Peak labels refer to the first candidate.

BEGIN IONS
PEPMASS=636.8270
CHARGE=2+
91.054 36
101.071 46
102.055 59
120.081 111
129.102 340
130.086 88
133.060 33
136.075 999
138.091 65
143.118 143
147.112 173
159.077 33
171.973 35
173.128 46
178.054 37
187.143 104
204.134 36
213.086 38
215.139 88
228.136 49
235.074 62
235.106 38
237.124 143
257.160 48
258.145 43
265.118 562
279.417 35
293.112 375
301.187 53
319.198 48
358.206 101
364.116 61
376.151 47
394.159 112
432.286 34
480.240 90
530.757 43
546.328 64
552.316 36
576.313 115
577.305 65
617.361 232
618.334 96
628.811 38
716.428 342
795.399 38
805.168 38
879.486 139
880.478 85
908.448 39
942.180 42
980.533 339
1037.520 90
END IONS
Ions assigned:
mz,ion
102.055,immonium E
129.102,y1-18
130.086,y1-17
136.075,immonium Y
147.112,y1
187.143,IT-28 internal
215.139,IT internal
228.136,NI internal
265.118,a2
293.112,b2
301.187,y3-18
319.198,y3
376.151,b3-18
394.159,b3
432.286,y4
546.328,y5
617.361,y6
716.428,y7
879.486,y8
980.533,y9
Peptide call: YETYVANITAK (99%)
Mods: none
Theoretical neutral mass: 1271.6398 Da
Precursor mass error: -0.3 ppm
Intensity explained: 68%
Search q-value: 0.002
Source protein: Tetratricopeptide repeat-containing protein (SAMN05444388_1117, A0A1M5T6F1)
Location: 488-498
Organism: Flavobacterium johnsoniae
Observed mass: 1271.639 Da
Residues whose order the peaks leave open: Y1-E2, T9-A10

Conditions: This one is from Flavobacterium johnsoniae. Sample conditions: strain: CJ1827 (streptomycin-resistant derivative of ATCC 17061); material: cell lysate; medium: Casitone Yeast Extract (CYE); extract: anti-GFP co-immunoprecipitation after DSSO cross-linking. Proteolysis was carried out with trypsin. Spectrometer: Q Exactive Plus. Fragment peaks have been charge-reduced to 1+ wherever their charge could be determined.